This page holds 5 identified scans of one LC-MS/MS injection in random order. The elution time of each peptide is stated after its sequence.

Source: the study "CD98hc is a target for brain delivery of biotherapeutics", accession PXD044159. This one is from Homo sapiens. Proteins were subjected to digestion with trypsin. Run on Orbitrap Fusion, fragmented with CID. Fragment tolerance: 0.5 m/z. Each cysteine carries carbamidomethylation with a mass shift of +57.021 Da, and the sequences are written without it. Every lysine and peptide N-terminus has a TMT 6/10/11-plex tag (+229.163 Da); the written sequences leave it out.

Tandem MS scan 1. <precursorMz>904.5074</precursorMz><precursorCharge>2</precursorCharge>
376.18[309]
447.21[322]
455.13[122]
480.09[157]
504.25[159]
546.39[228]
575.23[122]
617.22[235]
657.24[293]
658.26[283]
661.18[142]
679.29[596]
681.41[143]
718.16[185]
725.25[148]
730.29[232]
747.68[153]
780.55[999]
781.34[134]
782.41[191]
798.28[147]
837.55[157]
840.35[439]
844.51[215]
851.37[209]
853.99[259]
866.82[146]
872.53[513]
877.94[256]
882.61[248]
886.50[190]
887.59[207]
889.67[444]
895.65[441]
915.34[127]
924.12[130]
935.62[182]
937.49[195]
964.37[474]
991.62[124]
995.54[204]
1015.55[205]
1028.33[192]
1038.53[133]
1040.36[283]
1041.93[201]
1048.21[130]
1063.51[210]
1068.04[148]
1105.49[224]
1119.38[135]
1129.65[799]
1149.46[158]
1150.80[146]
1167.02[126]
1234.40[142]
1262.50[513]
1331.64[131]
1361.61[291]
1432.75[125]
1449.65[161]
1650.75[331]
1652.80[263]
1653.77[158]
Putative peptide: SCSDTALNAIVAK - 99%
Annotation:
376.18: y1
447.21: y2
546.39: y3
661.18: b4-H2O
679.29: b4
730.29: y5
844.51: y6
851.37: b6
895.65: precursor-H2O++
964.37: b7
1129.65: y9
1149.46: b9
1262.50: b10
1331.64: y11
1361.61: b11
1432.75: b12
tR = 87.6 min

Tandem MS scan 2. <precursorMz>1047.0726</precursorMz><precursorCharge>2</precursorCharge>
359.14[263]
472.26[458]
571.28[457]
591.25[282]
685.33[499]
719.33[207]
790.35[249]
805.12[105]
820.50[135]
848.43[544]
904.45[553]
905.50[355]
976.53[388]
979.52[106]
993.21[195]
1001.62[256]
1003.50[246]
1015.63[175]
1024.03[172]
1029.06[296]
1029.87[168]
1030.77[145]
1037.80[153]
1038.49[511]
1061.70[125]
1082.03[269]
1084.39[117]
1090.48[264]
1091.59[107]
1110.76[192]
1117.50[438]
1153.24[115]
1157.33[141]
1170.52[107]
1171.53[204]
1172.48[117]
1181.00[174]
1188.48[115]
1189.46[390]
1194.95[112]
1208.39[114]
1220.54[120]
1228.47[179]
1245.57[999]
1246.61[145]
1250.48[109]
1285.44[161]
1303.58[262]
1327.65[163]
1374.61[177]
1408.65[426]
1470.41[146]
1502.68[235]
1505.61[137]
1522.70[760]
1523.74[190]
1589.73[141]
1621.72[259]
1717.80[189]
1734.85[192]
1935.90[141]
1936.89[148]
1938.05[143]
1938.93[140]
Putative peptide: ELVNYGANVNAQSQK - 99%
Annotation:
359.14: b1
472.26: b2
571.28: b3
591.25: y3
685.33: b4
719.33: y4
790.35: y5
848.43: b5
904.45: y6
905.50: y6 isotope
976.53: b7
1003.50: y7
1037.80: precursor-H2O++
1090.48: b8
1091.59: b8 isotope
1117.50: y8
1170.52: y9-H2O
1171.53: b9-H2O or y9-NH3
1188.48: y9
1189.46: b9
1228.47: y10-NH3
1245.57: y10
1246.61: y10 isotope
1303.58: b10
1374.61: b11
1408.65: y11
1502.68: b12
1505.61: y12-NH3
1522.70: y12
1523.74: y12 isotope
1589.73: b13
1621.72: y13
1717.80: b14
1734.85: y14
tR = 60.8 min

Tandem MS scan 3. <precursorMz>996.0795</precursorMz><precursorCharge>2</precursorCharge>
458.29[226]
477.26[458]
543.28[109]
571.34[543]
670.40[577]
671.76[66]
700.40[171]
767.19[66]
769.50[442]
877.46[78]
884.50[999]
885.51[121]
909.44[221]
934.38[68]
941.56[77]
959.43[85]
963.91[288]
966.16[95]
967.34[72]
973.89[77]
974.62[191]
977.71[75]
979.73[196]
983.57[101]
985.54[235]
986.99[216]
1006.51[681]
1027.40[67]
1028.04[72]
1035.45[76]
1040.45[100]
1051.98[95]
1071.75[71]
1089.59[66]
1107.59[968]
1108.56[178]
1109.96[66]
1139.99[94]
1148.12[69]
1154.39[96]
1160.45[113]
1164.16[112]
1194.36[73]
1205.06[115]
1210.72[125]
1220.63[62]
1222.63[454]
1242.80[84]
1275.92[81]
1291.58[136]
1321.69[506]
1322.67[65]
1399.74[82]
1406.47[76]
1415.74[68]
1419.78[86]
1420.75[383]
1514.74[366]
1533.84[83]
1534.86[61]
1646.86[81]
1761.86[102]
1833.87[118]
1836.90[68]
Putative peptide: DLLVVDTPGLFDTK - 99%
Annotation:
458.29: b2
477.26: y2
543.28: a3
571.34: b3
670.40: b4
769.50: b5
884.50: b6
885.51: b6 isotope
909.44: y6
985.54: b7
986.99: precursor-H2O++
1006.51: y7
1089.59: y8-H2O
1107.59: y8
1108.56: y8 isotope
1222.63: y9
1321.69: y10
1322.67: y10 isotope
1399.74: b11
1420.75: y11
1514.74: b12
1533.84: y12
1534.86: y12 isotope
1646.86: y13
tR = 173.2 min

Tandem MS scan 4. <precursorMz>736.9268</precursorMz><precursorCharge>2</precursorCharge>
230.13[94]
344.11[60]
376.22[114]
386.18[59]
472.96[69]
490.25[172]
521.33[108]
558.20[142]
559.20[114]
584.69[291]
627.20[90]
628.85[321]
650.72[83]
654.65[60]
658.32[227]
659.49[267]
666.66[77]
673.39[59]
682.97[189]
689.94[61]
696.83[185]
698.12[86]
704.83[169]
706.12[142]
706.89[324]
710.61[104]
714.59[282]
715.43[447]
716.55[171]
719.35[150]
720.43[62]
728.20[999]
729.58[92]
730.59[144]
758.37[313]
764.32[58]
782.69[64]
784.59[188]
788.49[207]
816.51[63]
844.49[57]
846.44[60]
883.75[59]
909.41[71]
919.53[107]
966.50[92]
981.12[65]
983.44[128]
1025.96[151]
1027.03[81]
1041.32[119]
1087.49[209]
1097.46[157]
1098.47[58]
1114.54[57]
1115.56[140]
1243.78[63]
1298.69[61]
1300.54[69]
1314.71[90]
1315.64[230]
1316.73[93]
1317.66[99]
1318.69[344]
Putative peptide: RTVEMHNK - 95%
Annotation:
376.22: y1
386.18: b1
490.25: y2
558.20: a3
627.20: y3
715.43: b4
716.55: b4 isotope
728.20: precursor-H2O++
758.37: y4
846.44: b5
966.50: b6-NH3
983.44: b6
1087.49: y7
1097.46: b7
1098.47: b7 isotope
tR = 11.6 min

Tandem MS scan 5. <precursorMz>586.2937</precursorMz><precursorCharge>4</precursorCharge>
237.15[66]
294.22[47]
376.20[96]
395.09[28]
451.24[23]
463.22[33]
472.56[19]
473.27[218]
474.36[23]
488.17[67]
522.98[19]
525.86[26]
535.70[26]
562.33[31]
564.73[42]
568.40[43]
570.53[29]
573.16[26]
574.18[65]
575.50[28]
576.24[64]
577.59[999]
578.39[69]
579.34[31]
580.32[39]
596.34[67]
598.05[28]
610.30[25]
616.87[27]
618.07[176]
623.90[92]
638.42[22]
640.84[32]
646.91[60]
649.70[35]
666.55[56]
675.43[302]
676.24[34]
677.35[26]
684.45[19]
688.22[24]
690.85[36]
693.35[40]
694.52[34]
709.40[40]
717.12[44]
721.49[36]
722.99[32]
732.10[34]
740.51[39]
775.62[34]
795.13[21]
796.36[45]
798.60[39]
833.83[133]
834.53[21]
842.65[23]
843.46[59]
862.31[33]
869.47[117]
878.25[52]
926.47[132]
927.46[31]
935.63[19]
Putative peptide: CDQCSLGTFSLDAANPK - 99%
Annotation:
376.20: y1
473.27: y2
474.36: y2 isotope
596.34: y9++
675.43: y11++
833.83: b13-H2O++
869.47: b14-H2O++
926.47: b15-H2O++
tR = 105.4 min